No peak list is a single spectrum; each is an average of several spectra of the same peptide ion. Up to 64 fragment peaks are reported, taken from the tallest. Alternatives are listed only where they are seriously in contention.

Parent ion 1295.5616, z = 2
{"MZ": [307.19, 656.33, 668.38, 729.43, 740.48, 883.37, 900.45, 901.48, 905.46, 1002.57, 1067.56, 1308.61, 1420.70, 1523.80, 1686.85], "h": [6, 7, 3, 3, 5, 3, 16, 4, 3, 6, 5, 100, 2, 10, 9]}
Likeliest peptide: TPQQC(cam)AAFYSQPPVDC(cam)ASFQC(cam)K (prob. 90%)
Order not shown by the fragments: T1-F8, S10-Q11, P12-D15, C16-Q20, C21-K22
Interpreted peaks:
mz,ion
307.19,y2
668.38,b6-H2O
729.43,a7
883.37,y7-NH3
900.45,y7
901.48,y7 13C
1067.56,b9
1308.61,y11
1523.80,y13
1686.85,y14

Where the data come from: Sample species: Zea mays. Precursors were fragmented using HCD. Low-resolution MS/MS; allow 0.5 m/z on fragment masses.